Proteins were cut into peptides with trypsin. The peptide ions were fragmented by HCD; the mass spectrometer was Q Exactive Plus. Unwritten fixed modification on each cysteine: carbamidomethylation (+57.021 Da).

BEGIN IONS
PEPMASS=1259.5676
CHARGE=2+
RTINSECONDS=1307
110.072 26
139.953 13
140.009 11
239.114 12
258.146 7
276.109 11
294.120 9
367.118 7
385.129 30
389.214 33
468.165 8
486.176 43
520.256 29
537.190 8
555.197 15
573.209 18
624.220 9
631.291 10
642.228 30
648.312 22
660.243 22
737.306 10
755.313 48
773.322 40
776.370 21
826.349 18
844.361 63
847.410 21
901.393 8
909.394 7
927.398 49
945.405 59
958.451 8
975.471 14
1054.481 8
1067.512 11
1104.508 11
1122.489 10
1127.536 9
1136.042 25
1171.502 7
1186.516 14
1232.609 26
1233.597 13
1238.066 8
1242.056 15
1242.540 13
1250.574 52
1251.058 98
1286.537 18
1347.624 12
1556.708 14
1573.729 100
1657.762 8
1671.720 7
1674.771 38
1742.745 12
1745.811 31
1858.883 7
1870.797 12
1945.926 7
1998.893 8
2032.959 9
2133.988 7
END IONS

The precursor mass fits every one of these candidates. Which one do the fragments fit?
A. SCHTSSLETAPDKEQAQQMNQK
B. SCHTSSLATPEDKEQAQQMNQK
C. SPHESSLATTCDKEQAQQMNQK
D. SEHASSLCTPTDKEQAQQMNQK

Answer: B

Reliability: firm
Matched peaks: {"389.214": "y3", "520.256": "y4", "648.312": "y5", "776.370": "y6", "847.410": "y7", "975.471": "y8", "1104.508": "y9", "1232.609": "y10", "1347.624": "y11", "1573.729": "y13", "1674.771": "y14", "1745.811": "y15", "1858.883": "y16", "1945.926": "y17", "2032.959": "y18", "2133.988": "y19", "1067.512": "y19²⁺", "1136.042": "y20²⁺", "385.129": "b3", "486.176": "b4", "573.209": "b5", "660.243": "b6", "773.322": "b7", "844.361": "b8", "945.405": "b9", "1171.502": "b11", "1286.537": "b12", "1671.720": "b15", "1742.745": "b16", "1870.797": "b17", "1998.893": "b18", "1122.489": "b20²⁺", "1186.516": "b21²⁺", "258.146": "y2-NH3", "631.291": "y5-NH3", "958.451": "y8-NH3", "1556.708": "y13-NH3", "1657.762": "y14-NH3", "1127.536": "y20-NH3²⁺", "367.118": "b3-H2O", "468.165": "b4-H2O", "555.197": "b5-H2O", "642.228": "b6-H2O", "755.313": "b7-H2O", "826.349": "b8-H2O", "927.398": "b9-H2O", "1250.574": "prec-H2O²⁺", "1251.058": "prec-NH3²⁺", "239.114": "HT internal", "110.072": "imm(H)"}